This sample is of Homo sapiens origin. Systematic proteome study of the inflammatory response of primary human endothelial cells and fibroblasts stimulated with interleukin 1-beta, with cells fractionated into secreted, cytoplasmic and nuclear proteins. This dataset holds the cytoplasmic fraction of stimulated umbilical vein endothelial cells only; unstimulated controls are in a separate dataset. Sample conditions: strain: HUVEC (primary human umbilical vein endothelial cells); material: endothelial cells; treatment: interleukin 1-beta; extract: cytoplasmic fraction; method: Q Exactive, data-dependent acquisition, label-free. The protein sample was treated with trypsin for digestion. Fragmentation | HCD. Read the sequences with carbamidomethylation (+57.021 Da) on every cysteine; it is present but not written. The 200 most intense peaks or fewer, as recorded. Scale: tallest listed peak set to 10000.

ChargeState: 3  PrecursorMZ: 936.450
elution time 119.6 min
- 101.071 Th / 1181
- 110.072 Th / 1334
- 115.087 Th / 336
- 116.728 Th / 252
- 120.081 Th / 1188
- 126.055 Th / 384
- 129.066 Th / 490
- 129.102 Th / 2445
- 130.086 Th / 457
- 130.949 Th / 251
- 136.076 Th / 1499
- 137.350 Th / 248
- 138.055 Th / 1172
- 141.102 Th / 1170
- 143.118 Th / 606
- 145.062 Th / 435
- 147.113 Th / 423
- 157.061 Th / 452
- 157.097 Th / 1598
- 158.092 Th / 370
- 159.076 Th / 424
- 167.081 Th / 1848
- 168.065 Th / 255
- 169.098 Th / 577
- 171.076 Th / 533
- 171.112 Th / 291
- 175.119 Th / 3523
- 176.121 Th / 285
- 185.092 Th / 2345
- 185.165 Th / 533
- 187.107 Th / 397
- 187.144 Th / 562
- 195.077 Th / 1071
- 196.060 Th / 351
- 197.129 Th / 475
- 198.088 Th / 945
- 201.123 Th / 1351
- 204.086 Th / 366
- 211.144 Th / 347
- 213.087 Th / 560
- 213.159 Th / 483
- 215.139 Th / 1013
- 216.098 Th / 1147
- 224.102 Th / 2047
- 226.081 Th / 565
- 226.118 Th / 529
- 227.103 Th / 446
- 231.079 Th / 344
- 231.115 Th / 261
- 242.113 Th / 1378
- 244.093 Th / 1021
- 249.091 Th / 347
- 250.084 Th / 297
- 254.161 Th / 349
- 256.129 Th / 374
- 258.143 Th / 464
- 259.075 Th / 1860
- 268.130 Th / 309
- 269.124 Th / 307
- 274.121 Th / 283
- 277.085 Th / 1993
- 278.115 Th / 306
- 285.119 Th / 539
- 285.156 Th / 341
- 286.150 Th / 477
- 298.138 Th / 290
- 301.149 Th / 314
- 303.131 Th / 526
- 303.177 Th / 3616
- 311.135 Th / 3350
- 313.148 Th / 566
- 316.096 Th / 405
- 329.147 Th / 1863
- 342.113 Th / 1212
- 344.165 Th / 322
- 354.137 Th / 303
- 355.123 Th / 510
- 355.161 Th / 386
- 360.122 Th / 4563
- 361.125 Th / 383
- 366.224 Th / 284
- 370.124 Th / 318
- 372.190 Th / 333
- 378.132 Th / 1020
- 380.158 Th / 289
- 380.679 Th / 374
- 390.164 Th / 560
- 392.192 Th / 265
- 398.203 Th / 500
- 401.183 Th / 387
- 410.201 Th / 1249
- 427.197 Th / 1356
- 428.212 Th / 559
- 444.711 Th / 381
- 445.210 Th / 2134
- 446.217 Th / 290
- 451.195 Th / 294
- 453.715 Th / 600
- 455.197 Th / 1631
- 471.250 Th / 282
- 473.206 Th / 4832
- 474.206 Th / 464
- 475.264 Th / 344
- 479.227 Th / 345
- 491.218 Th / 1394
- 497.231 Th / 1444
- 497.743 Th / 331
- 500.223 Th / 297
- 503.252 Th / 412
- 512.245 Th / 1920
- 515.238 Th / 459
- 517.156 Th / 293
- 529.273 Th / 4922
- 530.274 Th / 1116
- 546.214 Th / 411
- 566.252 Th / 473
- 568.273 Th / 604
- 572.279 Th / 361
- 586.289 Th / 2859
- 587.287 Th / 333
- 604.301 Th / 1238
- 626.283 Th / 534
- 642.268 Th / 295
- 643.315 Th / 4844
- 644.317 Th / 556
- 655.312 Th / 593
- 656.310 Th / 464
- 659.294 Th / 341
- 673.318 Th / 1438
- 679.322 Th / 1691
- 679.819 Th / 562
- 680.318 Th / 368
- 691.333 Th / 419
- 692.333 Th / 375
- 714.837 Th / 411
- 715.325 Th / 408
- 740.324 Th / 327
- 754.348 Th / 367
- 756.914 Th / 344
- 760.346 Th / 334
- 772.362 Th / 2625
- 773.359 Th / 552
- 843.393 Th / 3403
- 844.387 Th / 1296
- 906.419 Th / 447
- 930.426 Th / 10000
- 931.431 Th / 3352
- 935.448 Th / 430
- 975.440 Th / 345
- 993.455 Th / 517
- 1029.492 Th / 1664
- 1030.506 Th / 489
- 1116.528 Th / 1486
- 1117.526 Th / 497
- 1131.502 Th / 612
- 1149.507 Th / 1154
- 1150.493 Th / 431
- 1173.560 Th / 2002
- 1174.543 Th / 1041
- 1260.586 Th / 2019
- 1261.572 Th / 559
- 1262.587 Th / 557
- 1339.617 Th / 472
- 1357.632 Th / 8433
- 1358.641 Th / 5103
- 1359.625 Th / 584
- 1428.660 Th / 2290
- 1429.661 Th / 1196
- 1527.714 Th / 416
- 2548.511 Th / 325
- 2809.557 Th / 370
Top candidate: EM[Oxidation]TLLSSQSSSLVAPSGSVSAENPEQR
Probability: 0.99
Alternatives: -
Modifications: oxidation on M2
Molecular formula: C114H191N33O47S
Calculated mass: 2806.3291 Da
Share of listed intensity explained: 72%
Bonds covered: 20 of 26
Taxon: Homo sapiens
Residues whose order the peaks leave open: E1-M2, S7-Q8, S10-V13, P24-E25
Labelled peaks:
101.071: immonium Q
141.102: int(AP-CO)
143.118: int(VA-CO)
145.062: int(SG)
157.097: int(PS-CO)
158.092: y1-NH3
159.076: int(SA)
167.081: int(PS-H2O)
169.098: int(AP)
171.112: int(VA)
175.119: y1
176.121: y1 M+1
185.092: int(PS)
185.165: int(LV-CO)
187.107: int(SV)
187.144: int(TL-CO)
197.129: int(TL-H2O)
198.088: int(SQ-H2O)
201.123: int(LS)
213.087: b2-CH4SO
213.159: int(LV)
215.139: int(TL)
216.098: int(SQ)
224.102: int(PSG-H2O)
226.081: int(EN-H2O)
227.103: int(PE)
242.113: int(PSG)
244.093: int(EN)
249.091: a2
256.129: int(APS)
258.143: int(VSA)
259.075: b2-H2O
277.085: b2
285.119: int(SSQ-H2O)
286.150: y2-NH3
303.131: int(SSQ)
303.177: y2
313.148: int(APSG)
329.147: int(PSGS)
355.161: int(PEQ)
360.122: b3-H2O
361.125: b3-H2O M+1
378.132: b3
390.164: int(SSQS)
428.212: int(PSGSV)
473.206: b4-H2O
474.206: b4-H2O M+1
491.218: b4
512.245: y4-NH3
529.273: y4
530.274: y4 M+1
586.289: b5-H2O
587.287: b5-H2O M+1
604.301: b5
626.283: y5-NH3
643.315: y5
644.317: y5 M+1
673.318: b6-H2O
679.322: y13^2
679.819: y13^2 M+1
680.318: y13^2 M+2
691.333: b6
692.333: b6 M+1
714.837: y14^2
754.348: y6-H2O
760.346: b7-H2O
772.362: y6
773.359: y6 M+1
843.393: y7
906.419: b8
930.426: y8
931.431: y8 M+1
975.440: b9-H2O
993.455: b9
1029.492: y9
1116.528: y10
1117.526: y10 M+1
1149.507: b11-H2O
1150.493: b11-NH3
1173.560: y11
1260.586: y12
1339.617: y13-H2O
1357.632: y13
1358.641: y13 M+1
1428.660: y14
1429.661: y14 M+1